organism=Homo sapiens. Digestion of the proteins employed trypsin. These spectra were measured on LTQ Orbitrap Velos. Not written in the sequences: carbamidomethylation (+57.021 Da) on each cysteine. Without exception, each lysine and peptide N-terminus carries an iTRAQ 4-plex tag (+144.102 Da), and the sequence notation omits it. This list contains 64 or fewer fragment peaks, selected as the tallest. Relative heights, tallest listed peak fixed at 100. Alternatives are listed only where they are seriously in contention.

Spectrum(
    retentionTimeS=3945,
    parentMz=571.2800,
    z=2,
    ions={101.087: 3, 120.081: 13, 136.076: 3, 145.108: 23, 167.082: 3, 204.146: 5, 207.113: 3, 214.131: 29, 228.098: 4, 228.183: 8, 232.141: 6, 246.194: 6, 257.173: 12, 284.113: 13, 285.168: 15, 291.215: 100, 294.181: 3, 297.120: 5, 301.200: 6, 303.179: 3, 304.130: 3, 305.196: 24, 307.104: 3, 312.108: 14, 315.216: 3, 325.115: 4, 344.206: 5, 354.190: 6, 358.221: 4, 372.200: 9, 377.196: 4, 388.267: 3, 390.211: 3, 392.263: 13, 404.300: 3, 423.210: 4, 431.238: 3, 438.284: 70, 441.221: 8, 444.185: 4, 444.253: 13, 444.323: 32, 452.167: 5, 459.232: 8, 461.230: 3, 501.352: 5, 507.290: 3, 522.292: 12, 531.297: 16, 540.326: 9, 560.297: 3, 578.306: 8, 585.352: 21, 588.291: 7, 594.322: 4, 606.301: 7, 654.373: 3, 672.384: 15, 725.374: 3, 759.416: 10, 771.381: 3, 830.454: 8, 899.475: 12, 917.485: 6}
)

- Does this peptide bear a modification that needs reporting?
  Yes, namely phosphorylation on S1.

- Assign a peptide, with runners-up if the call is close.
  S(+79.97)ASSFFK 99%

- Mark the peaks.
  120.081 = imm F, 145.108 = whole tag, 284.113 = a1, 285.168 = b2-H3PO4, 291.215 = y1, 312.108 = b1, 372.200 = b3-H3PO4, 438.284 = y2, 452.167 = b3-H2O, 459.232 = b4-H3PO4, 522.292 = parent-H3PO4++, 585.352 = y3, 606.301 = b5-H3PO4, 654.373 = y4-H2O, 672.384 = y4, 759.416 = y5, 830.454 = y6

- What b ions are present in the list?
  b1.

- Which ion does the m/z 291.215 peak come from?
  m/z 291.215 represents y1, namely the last residue (K), charge 1+.